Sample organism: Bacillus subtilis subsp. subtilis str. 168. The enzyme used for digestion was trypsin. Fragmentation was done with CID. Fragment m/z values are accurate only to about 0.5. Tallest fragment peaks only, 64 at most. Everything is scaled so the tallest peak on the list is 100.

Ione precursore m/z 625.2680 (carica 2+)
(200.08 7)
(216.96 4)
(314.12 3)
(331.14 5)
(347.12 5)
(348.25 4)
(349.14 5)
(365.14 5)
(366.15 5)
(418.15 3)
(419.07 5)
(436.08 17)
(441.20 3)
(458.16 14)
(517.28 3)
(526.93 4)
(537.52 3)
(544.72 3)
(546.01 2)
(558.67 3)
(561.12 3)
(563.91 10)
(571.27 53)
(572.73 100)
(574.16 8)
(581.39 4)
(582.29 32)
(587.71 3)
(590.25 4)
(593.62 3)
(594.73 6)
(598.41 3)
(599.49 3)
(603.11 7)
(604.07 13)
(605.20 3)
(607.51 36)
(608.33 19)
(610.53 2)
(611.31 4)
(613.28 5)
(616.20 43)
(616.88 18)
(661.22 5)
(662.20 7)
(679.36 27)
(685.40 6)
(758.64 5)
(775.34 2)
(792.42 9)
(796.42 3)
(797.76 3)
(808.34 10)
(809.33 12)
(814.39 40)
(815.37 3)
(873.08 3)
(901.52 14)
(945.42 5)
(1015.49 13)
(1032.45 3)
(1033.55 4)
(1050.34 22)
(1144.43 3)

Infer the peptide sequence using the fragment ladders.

A neutral mass of 1248.521 Da follows from the precursor at m/z 625.2680 with charge 2+.

Series: y; read from: C-terminus; start: water plus a proton (19.018):
y ion 349.14: +330.12 = a gap of unknown composition
y ion 436.08: +86.94 = S
y ion 679.36: +243.28 = possibly D + K/Q, or E + N, or G + W, or R + S
y ion 792.42: +113.06 = L/I
y ion 1050.34: +257.92 = a gap consistent with E + E
What remains between the final y ion and the whole peptide (MH+)? 199.19 = possibly A + K/Q

b series, N-terminal residue first, counted from a proton (1.007):
b ion 200.08: +199.07 = possibly A + K/Q
b ion 458.16: +258.08 = a gap consistent with E + E
b ion 571.27: +113.11 = L/I
b ion 685.40: +114.13 = a gap consistent with N, or G + G
b ion 814.39: +128.99 = E
b ion 901.52: +87.13 = S
b ion 1015.49: +113.97 = N
b ion 1144.43: +128.94 = E
From the final b ion to the whole peptide (MH+ minus water): 87.09 = S

Sequence with mass gaps: [199.07 Da][258.08 Da]L[114.13 Da]ESNES. Leu and Ile weigh the same, so both are written L.

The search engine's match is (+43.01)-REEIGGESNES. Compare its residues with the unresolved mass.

The gap of 199.07 is (+43.01)-R, calculated 199.107.
The gap of 258.08 is EE, calculated 258.085.
The gap of 114.13 is GG, calculated 114.043.
The whole peptide comes to 1248.522 Da, against 1248.521 measured.

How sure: 0.90
Peak labels:
349.14 y3
436.08 y4
679.36 y7
792.42 y8
1050.34 y10
200.08 b1
458.16 b3
571.27 b4
685.40 b6
814.39 b7
901.52 b8
1015.49 b9
1144.43 b10
572.73 b10++
331.14 y3-H2O
418.15 y4-H2O
419.07 y4-NH3
661.22 y7-H2O
662.20 y7-NH3
775.34 y8-NH3
1032.45 y10-H2O
441.20 b3-NH3
611.31 b5-NH3
796.42 b7-H2O
563.91 b10-H2O++
616.20 parent-H2O++
815.37 b7 isotope